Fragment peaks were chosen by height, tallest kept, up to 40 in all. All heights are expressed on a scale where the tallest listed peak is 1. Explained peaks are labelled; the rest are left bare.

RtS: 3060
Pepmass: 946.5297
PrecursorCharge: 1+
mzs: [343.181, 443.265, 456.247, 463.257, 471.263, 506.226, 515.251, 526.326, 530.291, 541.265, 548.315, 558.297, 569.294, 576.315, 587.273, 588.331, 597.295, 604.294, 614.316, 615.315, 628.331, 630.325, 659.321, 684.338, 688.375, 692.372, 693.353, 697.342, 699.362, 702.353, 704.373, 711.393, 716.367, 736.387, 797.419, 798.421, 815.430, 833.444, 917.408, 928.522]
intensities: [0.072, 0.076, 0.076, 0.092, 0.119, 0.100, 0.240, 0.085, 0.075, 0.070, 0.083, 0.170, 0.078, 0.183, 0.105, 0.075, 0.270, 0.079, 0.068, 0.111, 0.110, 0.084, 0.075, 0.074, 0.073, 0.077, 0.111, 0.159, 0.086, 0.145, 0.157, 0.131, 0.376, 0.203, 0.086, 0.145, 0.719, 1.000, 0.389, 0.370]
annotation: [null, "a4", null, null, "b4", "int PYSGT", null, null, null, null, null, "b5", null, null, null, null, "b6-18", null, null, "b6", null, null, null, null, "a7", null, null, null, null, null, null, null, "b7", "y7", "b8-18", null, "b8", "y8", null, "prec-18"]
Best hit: LPPYSGTVL
Confidence in the match: 99%
Not ruled out: nothing close
Modifications: none | Calculated monoisotopic mass: 945.5171 Da | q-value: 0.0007 | Protein's organism: Homo sapiens | Measured neutral mass: 945.522 Da

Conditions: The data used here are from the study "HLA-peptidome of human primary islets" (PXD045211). Species of origin: Homo sapiens. A protease was not used on the sample before the peptides were measured. Tandem mass spectra were obtained on timsTOF SCP.